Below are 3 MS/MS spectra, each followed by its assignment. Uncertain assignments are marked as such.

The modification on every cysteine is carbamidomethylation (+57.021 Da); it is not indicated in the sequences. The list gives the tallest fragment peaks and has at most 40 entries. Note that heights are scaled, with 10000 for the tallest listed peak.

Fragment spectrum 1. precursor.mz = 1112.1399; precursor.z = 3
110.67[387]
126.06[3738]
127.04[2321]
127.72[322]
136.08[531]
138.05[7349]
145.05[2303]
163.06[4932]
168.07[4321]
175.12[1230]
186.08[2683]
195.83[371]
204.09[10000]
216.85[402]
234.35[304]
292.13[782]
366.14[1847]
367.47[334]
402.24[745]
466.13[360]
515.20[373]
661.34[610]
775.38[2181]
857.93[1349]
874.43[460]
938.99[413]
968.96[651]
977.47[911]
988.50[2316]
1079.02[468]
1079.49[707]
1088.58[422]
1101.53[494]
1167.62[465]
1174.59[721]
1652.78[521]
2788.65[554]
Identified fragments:
m/z 175.12: y1
m/z 402.24: y3
m/z 661.34: y5
m/z 775.38: y6
m/z 988.50: y8
m/z 1174.59: y10
m/z 292.13: b2
m/z 138.05: oxonium HexNAc fragment
m/z 168.07: oxonium HexNAc-2H2O
m/z 186.08: oxonium HexNAc-H2O
m/z 204.09: oxonium HexNAc
m/z 366.14: oxonium HexHexNAc
m/z 977.47: Y0^2+
m/z 1079.02: Y1^2+
m/z 136.08: Y immonium
What it could be:
1. YQTLN[+1378.4757]CSVNVNCVNIR at M+2 (90%)
Neutral mass: 3333.398 Da (M+2 peak); Stretches of unproven order: Y1-Q2, T3-C6, S7-V8, N9-V10, C12-V13, N14-I15

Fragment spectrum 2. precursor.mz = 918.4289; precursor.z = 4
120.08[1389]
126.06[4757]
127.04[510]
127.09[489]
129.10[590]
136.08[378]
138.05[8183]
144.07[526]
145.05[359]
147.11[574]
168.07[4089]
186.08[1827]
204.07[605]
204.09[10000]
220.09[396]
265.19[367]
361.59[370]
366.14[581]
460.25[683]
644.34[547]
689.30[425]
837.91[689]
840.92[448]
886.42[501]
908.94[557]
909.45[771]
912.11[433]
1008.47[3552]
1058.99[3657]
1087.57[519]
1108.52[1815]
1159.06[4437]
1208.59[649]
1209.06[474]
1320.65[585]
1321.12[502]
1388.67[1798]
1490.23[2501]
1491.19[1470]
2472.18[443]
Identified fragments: none made
What it could be: no peptide assigned
Neutral mass: 3669.686 Da

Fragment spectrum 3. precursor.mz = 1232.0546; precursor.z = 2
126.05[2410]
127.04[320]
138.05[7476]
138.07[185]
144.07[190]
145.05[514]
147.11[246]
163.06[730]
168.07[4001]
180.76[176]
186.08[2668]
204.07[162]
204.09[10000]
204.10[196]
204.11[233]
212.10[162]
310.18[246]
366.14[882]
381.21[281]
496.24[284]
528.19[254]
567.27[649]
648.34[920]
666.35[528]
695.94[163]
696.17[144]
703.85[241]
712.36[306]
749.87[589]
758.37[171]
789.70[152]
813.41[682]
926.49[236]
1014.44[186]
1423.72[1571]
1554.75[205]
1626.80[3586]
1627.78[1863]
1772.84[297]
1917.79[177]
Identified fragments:
m/z 147.11: y1
m/z 310.18: y2
m/z 381.21: y3
m/z 496.24: y4
m/z 567.27: y5
m/z 666.35: y6
m/z 813.41: y7
m/z 926.49: y8
m/z 648.34: y12^2+
m/z 758.37: b8
m/z 138.05: oxonium HexNAc fragment
m/z 144.07: oxonium HexNAc fragment
m/z 168.07: oxonium HexNAc-2H2O
m/z 186.08: oxonium HexNAc-H2O
m/z 204.09: oxonium HexNAc
m/z 366.14: oxonium HexHexNAc
m/z 528.19: oxonium Hex2HexNAc
m/z 712.36: Y0^2+
m/z 1423.72: Y0
m/z 1626.80: Y1
m/z 212.10: int(PN)
What it could be:
1. AGPN[+1038.3751]GTLFVADAYK at M+1 (90%)
Neutral mass: 2462.095 Da (M+1 peak); Stretches of unproven order: A1-G2, P3-T6

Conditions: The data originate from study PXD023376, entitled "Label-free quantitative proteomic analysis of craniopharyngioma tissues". The sample comes from Homo sapiens. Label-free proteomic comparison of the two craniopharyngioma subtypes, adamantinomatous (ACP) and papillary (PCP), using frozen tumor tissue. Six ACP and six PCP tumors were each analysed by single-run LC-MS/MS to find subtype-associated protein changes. Peptides were produced with trypsin as the protease. Tandem mass spectra were obtained on Q Exactive Plus by means of HCD fragmentation.